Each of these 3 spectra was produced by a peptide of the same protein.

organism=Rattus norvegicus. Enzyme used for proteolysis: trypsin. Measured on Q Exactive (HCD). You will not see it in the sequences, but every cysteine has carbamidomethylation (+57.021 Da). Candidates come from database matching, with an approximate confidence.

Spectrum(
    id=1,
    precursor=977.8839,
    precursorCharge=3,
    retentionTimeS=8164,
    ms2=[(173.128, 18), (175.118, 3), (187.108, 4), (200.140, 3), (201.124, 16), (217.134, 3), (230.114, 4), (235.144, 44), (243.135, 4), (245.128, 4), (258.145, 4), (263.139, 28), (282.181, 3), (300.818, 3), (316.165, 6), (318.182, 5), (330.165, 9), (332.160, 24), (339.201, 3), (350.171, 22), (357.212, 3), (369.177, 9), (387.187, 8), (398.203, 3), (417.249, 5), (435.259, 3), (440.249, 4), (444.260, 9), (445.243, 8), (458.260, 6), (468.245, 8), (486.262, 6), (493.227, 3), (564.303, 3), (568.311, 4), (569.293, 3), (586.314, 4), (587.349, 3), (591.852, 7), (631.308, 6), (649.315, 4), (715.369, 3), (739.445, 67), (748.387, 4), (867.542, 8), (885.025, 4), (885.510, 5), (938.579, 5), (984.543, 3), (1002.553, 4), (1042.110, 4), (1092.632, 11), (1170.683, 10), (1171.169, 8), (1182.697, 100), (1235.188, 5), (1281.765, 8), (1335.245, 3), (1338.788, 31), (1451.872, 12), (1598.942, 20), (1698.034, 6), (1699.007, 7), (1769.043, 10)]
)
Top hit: YVSLEGVTQSVAVFLGVPFAKPPLGSLR (0.99)
Peak annotations:
173.128	int. SL-CO
175.118	y_1
187.108	int. VS
200.140	int. AK
201.124	int. SL
230.114	int. TQ
235.144	a_2
243.135	int. LE
245.128	b_2-H2O
258.145	int. GVT
263.139	b_2
316.165	int. PFA
318.182	int. AVF
330.165	int. SLE
332.160	b_3-H2O
350.171	b_3
357.212	int. SVAV
387.187	int. SLEG
417.249	int. VAVF
444.260	int. PFAK
445.243	b_4-H2O
591.852	y_11²⁺
631.308	b_6-H2O
649.315	b_6
739.445	y_7
748.387	b_7
867.542	y_8
885.025	y_17²⁺
938.579	y_9
1042.110	y_20²⁺
1092.632	y_21²⁺
1170.683	y_23²⁺
1182.697	y_11
1235.188	y_24²⁺
1281.765	y_12
1335.245	y_26²⁺
1338.788	y_13
1451.872	y_14
1598.942	y_15
1769.043	y_17

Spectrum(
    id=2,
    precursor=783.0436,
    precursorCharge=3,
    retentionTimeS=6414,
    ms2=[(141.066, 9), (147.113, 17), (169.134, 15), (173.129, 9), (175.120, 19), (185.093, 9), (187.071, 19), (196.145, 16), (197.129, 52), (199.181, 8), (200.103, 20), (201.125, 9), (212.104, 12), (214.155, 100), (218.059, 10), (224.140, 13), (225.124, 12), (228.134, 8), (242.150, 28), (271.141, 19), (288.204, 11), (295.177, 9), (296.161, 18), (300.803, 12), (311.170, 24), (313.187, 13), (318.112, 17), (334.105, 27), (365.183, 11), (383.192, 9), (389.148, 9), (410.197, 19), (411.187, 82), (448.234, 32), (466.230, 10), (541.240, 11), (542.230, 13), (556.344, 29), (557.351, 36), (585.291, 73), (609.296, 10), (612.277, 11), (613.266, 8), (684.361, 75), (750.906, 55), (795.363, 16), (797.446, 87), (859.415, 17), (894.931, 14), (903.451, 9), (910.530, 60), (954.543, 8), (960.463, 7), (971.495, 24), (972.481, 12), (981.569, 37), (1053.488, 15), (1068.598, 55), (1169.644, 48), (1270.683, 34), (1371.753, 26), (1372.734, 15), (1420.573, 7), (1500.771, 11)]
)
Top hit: QIADMAGCETTTSAIIVHCLR (0.99)
Peak annotations:
175.120	y_1
187.071	int. AD
214.155	a_2
218.059	int. GC
224.140	b_2-H2O
225.124	b_2-NH3
242.150	b_2
288.204	y_2
295.177	b_3-H2O
296.161	b_3-NH3
313.187	b_3
318.112	int. ADM
389.148	int. ADMA
410.197	b_4-H2O
411.187	b_4-NH3
448.234	y_3
541.240	b_5-H2O
542.230	b_5-NH3
585.291	y_4
612.277	b_6-H2O
613.266	b_6-NH3
684.361	y_5
750.906	y_13²⁺
797.446	y_6
859.415	y_15²⁺
894.931	y_16²⁺
910.530	y_7
960.463	y_17²⁺
981.569	y_8
1053.488	y_19²⁺
1068.598	y_9
1169.644	y_10
1270.683	y_11
1371.753	y_12
1420.573	b_14-NH3
1500.771	y_13

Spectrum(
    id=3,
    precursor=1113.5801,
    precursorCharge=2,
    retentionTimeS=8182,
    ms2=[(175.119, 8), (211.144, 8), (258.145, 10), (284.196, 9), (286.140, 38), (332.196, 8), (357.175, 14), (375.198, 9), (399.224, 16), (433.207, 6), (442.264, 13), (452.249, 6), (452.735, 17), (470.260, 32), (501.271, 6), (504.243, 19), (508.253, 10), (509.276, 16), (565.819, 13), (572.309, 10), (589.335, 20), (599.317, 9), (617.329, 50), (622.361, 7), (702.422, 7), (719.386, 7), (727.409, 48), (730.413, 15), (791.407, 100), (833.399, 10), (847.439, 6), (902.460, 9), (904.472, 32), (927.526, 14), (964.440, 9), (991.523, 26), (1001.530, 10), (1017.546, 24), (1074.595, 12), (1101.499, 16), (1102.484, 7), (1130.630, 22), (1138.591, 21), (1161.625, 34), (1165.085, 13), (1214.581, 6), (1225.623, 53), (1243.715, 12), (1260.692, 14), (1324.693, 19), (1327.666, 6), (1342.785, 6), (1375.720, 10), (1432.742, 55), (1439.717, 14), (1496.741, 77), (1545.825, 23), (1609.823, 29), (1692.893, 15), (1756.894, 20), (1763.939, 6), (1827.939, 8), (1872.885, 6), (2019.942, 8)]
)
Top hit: DGILAFIGDVSFSIPSVM[+15.9949]VSR (0.99)
Peak annotations:
175.119	y_1
211.144	int. IP
258.145	a_3
284.196	int. GIL
286.140	b_3
332.196	int. LAF
399.224	b_4
433.207	int. FIGD
442.264	a_5
452.249	b_5-H2O
470.260	b_5
508.253	y_4
589.335	a_6
599.317	b_6-H2O
617.329	b_6
702.422	a_7
727.409	y_7-CH4SO
730.413	b_7
791.407	y_7
902.460	b_9
927.526	y_9-CH4SO
991.523	y_9
1001.530	b_10
1074.595	y_10-CH4SO
1138.591	y_10
1161.625	y_11-CH4SO
1225.623	y_11
1260.692	y_12-CH4SO
1324.693	y_12
1375.720	y_13-CH4SO
1432.742	y_14-CH4SO
1439.717	y_13
1496.741	y_14
1545.825	y_15-CH4SO
1609.823	y_15
1692.893	y_16-CH4SO
1756.894	y_16
1763.939	y_17-CH4SO
1827.939	y_17

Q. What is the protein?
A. Liver carboxylesterase 1F (Ces1f, Q64573).

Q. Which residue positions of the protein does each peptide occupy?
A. YVSLEGVTQSVAVFLGVPFAKPPLGSLR (37-64), QIADMAGCETTTSAIIVHCLR (266-286), DGILAFIGDVSFSIPSVMVSR (413-433).

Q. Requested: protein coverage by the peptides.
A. 12% (70 of 561 residues).